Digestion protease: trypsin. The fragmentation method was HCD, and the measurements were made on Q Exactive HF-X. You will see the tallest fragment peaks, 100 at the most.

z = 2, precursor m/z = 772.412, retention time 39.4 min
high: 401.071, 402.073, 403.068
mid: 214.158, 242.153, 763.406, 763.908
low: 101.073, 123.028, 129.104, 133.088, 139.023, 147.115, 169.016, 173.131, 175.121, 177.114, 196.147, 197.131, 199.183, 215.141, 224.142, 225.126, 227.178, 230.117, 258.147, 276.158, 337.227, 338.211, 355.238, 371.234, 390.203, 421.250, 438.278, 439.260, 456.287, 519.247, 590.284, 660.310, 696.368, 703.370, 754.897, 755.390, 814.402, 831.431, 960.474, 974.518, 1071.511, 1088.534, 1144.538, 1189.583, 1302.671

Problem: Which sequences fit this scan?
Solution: QLLTQEQLAENEK
Match confidence: 0.99
Close rivals: none close

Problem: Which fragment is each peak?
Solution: {"y1": 147.12, "y2": 276.16, "y3": 390.20, "y4": 519.25, "y5": 590.28, "y6": 703.37, "y7": 831.43, "y8": 960.47, "y9": 1088.53, "y10": 1189.58, "y11": 1302.67, "b2": 242.15, "b3": 355.24, "b4": 456.29, "y1-H2O": 129.10, "y2-H2O": 258.15, "y7-NH3": 814.40, "y9-NH3": 1071.51, "b2-H2O": 224.14, "b2-NH3": 225.13, "b3-H2O": 337.23, "b3-NH3": 338.21, "b4-H2O": 438.28, "b4-NH3": 439.26, "b6-NH3": 696.37, "a1": 101.07, "a2": 214.16, "parent-H2O^2": 763.41, "parent-H2O^2+i": 763.91}

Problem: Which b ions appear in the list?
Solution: b2, b3 and b4.

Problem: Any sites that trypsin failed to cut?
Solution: Missed sites: 0.

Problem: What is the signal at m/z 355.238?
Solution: That peak, m/z 355.238, is b3: the first 3 residues (QLL), charge 1+.